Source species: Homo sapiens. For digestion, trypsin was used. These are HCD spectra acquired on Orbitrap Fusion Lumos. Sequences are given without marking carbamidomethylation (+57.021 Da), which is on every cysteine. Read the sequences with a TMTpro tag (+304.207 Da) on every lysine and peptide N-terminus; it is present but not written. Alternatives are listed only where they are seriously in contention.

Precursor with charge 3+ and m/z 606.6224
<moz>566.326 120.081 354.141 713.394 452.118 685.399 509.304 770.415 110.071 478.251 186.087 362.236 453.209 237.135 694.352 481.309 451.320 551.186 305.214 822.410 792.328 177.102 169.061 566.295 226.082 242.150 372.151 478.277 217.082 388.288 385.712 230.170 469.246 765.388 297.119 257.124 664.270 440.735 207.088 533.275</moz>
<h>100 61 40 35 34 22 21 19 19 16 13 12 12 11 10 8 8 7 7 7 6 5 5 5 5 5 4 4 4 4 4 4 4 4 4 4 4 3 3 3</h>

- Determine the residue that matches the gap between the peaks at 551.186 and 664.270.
  A difference of 113.084 is observed; it matches leucine or isoleucine (L/I), residue mass 113.084.

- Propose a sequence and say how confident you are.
  GFGFGQGAGALVHS[Phospho]E
Confidence in the match: very high, 99%

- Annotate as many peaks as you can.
  - 110.07: imm. H
- 120.08: imm. F
- 186.09: internal-GQ
- 217.08: y(2)-H3PO4
- 237.14: internal-VH
- 242.15: internal-GAL
- 257.12: internal-QGA
- 305.21: cleaved tag
- 354.14: y(3)-H3PO4
- 362.24: b(1)
- 452.12: y(3)
- 453.21: y(4)-H3PO4
- 481.31: a(2)
- 509.30: b(2)
- 551.19: y(4)
- 566.30: y(5)-H3PO4
- 566.33: b(3)
- 664.27: y(5)
- 685.40: a(4)
- 694.35: y(7)-H3PO4
- 713.39: b(4)
- 765.39: y(8)-H3PO4
- 770.42: b(5)
- 792.33: y(7)
- 822.41: y(9)-H3PO4

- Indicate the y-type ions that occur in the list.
  y3, y4, y5 and y7.

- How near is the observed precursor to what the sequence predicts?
  Taking 606.6229 as the calculated m/z, the error equals -0.9 ppm.